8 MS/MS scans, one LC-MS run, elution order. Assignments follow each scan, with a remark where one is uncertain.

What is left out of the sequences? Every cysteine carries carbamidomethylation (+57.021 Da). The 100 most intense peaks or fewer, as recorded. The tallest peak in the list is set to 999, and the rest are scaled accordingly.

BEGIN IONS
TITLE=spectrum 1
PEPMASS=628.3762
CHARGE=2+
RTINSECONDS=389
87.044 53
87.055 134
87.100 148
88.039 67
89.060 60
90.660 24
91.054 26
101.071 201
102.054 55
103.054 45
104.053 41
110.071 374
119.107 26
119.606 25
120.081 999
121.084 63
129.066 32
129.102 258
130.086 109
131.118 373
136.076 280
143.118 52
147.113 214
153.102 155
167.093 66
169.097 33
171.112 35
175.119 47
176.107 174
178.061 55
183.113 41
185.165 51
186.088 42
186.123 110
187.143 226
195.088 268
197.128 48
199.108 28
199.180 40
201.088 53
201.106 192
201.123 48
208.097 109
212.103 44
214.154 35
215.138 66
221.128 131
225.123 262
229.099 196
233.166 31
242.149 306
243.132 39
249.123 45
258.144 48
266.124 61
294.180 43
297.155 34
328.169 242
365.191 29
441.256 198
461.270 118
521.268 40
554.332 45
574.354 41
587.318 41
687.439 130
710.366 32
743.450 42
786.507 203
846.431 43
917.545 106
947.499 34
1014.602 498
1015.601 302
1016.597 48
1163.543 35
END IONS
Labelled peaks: 147.113 y1, 461.270 y4, 574.354 y5, 687.439 y6, 786.507 y7, 917.545 y8, 1014.602 y9, 242.149 b2, 129.102 y1-H2O, 130.086 y1-NH3, 225.123 b2-NH3, 214.154 a2, 328.169 int PMV, 554.332 int PMVLI, 87.055 immonium N, 101.071 immonium Q, 104.053 immonium M, 1015.601 y9 M+1, 1016.597 y9 M+2
Top candidate: IQPMVLINSIK
ID confidence: confident
PTMs: none | Source protein: 1-acyl-sn-glycerol-3-phosphate acyltransferase (plsC, O25903) | Taxon: Helicobacter pylori | Neutral mass: 1254.738 Da

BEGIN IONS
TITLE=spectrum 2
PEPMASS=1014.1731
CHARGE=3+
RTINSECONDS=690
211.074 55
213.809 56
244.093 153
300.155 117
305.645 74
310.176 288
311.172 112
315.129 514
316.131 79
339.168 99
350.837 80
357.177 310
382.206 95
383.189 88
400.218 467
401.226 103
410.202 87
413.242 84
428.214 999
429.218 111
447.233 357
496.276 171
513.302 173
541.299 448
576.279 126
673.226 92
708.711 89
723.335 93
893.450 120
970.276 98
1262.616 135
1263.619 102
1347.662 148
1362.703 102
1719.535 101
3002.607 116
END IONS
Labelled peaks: 310.176 y2, 447.233 y3, 576.279 y4, 723.335 y5, 893.450 y7, 1347.662 y11, 357.177 b4, 428.214 b5, 541.299 b6, 339.168 b4-H2O, 410.202 b5-H2O, 400.218 a5, 513.302 a6, 244.093 int GAD, 300.155 int DAI, 315.129 int GADA, 413.242 int DAIL, 316.131 int GADA M+1, 429.218 b5 M+1
Top candidate: IGADAILCVSPYYNRPTQQGLFEHYK
ID confidence: probable
PTMs: only the fixed ones | Source protein: 4-hydroxy-tetrahydrodipicolinate synthase (dapA, O25657) | Taxon: Helicobacter pylori | Neutral mass: 3039.497 Da

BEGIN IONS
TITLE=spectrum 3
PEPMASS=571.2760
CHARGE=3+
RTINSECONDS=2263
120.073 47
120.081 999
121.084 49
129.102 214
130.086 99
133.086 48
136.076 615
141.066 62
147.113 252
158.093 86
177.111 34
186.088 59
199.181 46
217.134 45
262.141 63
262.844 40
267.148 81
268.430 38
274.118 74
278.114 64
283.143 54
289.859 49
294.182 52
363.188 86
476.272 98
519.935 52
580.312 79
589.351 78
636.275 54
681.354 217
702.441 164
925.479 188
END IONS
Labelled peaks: 147.113 y1, 294.182 y2, 580.312 y5, 681.354 y6, 925.479 y8, 129.102 y1-H2O, 130.086 y1-NH3, 274.118 b3-H2O, 158.093 int NA-CO, 186.088 int NA, 278.114 int YN, 283.143 int NAP, 120.081 immonium F, 136.076 immonium Y, 121.084 immonium F M+1
Top candidate: GSFFYNAPFTTANFK
ID confidence: probable
PTMs: none | Neutral mass: 1710.806 Da

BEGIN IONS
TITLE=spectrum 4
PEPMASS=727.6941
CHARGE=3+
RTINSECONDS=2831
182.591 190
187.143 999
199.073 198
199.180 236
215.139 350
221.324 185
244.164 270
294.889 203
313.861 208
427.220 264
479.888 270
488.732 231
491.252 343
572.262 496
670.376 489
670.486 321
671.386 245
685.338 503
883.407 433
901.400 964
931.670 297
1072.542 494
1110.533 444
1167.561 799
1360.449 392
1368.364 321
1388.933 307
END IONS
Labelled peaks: 244.164 y2, 670.376 y6, 1110.533 y9, 1167.561 y10, 572.262 b5, 685.338 b6, 901.400 b8, 883.407 b8-H2O
Top candidate: RDGGWIESIGYYNPLSEPK
ID confidence: probable
PTMs: none | Source protein: Small ribosomal subunit protein bS16 (rpsP, P56023) | Taxon: Helicobacter pylori | Neutral mass: 2180.060 Da

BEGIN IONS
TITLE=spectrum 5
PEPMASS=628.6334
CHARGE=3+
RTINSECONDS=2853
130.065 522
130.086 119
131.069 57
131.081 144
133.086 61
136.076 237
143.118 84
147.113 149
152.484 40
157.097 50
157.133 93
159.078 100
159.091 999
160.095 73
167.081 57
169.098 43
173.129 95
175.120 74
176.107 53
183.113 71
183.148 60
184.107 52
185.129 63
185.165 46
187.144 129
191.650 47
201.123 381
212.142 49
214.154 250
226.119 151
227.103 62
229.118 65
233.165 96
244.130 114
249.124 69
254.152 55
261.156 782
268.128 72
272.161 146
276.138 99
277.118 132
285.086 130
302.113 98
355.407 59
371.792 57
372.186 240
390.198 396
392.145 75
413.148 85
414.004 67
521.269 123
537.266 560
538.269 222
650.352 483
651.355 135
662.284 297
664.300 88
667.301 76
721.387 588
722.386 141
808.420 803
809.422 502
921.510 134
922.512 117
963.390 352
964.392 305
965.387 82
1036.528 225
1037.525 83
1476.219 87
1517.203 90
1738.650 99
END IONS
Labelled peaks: 147.113 y1, 261.156 y2, 131.081 y2++, 390.198 y3, 537.266 y4, 650.352 y5, 721.387 y6, 808.420 y7, 921.510 y8, 1036.528 y9, 276.138 b2, 662.284 b5, 963.390 b7, 130.086 y1-NH3, 244.130 y2-NH3, 372.186 y3-H2O, 157.133 int AL-CO, 159.078 int SA, 173.129 int LS-CO, 183.113 int LS-H2O, 185.129 int AL, 201.123 int LS, 229.118 int DL, 249.124 int FE-CO, 254.152 int LSA-H2O, 272.161 int LSA, 277.118 int FE, 302.113 int WD, 159.091 immonium W, 160.095 immonium W M+1, 538.269 y4 M+1, 651.355 y5 M+1, 722.386 y6 M+1, 809.422 y7 M+1, 922.512 y8 M+1, 964.392 b7 M+1, 1037.525 y9 M+1
Top candidate: M(ox)KEQEWDLSALFENK
ID confidence: confident
PTMs: oxidation on M1 | Neutral mass: 1882.878 Da

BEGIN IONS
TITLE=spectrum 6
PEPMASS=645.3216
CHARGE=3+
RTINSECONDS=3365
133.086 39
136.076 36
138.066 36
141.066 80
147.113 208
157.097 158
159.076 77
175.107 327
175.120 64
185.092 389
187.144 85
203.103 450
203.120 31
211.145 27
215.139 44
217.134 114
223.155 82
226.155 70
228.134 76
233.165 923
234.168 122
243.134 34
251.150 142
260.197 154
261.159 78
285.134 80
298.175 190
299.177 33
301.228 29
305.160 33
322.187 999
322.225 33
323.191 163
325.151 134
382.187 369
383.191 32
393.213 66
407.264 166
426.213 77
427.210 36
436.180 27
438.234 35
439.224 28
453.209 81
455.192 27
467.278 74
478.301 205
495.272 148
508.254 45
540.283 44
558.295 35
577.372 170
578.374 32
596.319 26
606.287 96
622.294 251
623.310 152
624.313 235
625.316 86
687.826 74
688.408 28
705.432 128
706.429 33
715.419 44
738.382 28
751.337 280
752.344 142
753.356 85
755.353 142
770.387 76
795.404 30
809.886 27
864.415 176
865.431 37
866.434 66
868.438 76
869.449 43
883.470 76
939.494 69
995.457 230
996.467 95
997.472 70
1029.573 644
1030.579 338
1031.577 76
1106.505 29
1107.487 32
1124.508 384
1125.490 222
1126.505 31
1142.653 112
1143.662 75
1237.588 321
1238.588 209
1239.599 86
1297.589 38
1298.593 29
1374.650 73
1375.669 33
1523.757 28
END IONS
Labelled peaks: 175.120 y1, 322.187 y2, 508.254 y4, 622.294 y5, 751.337 y6, 864.415 y7, 995.457 y8, 1124.508 y9, 1237.588 y10, 1374.650 y11, 687.826 y11++, 809.886 y13++, 866.434 y14++, 203.103 b2, 939.494 b8, 305.160 y2-NH3, 1106.505 y9-H2O, 1107.487 y9-NH3, 185.092 b2-H2O, 298.175 b3-H2O, 175.107 a2, 382.187 int PFH, 495.272 int IPFH, 624.313 int PFHLE, 755.353 int PFHLEM, 299.177 b3-H2O M+1, 323.191 y2 M+1, 383.191 int PFH M+1, 625.316 int PFHLE M+1, 752.344 y6 M+1, 996.467 y8 M+1, 997.472 y8 M+2, 1238.588 y10 M+1, 1239.599 y10 M+2
Top candidate: TTIPFHLEMLENADFR
ID confidence: possible
Other possibilities: TTIPFHIEMLENADFR (possible)
Mass alone cannot separate the I and L versions.
Neutral mass: 1932.943 Da

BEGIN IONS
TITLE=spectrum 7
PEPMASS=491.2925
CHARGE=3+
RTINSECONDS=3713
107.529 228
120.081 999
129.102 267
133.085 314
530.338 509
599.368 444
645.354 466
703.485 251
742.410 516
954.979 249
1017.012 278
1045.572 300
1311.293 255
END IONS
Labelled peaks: 645.354 y5, 742.410 y6, 530.338 b4, 599.368 b5-H2O, 120.081 immonium F
Top candidate: RIFISLPDLLER
ID confidence: probable
PTMs: none | Neutral mass: 1470.856 Da

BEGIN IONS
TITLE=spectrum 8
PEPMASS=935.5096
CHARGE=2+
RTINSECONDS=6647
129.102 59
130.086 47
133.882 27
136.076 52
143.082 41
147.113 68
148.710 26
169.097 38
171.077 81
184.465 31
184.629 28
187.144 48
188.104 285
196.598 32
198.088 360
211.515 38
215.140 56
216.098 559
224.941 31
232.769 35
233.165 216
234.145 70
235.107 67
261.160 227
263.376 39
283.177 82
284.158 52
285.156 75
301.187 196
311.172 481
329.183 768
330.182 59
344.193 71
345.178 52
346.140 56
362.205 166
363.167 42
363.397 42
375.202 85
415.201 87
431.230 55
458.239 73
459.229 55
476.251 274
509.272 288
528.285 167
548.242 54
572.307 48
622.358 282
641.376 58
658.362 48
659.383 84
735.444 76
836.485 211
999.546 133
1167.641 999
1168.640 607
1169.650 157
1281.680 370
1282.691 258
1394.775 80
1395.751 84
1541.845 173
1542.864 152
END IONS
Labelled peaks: 147.113 y1, 234.145 y2, 362.205 y3, 509.272 y4, 622.358 y5, 735.444 y6, 836.485 y7, 999.546 y8, 1167.641 y10, 1281.680 y11, 1394.775 y12, 1541.845 y13, 216.098 b2, 329.183 b3, 476.251 b4, 129.102 y1-H2O, 130.086 y1-NH3, 344.193 y3-H2O, 345.178 y3-NH3, 198.088 b2-H2O, 311.172 b3-H2O, 458.239 b4-H2O, 459.229 b4-NH3, 572.307 b5-NH3, 188.104 a2, 301.187 a3, 169.097 int PA, 187.144 int TI-CO, 215.140 int TI, 233.165 int IF-CO, 235.107 int AY, 261.160 int IF, 363.167 int FQS, 375.202 int FLN, 136.076 immonium Y, 1168.640 y10 M+1, 1169.650 y10 M+2, 1282.691 y11 M+1
Top candidate: NTIFLNPAYTILFQSK
ID confidence: confident
PTMs: none | Neutral mass: 1869.005 Da

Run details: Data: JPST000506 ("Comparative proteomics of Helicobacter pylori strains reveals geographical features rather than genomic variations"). Digestion protease: trypsin.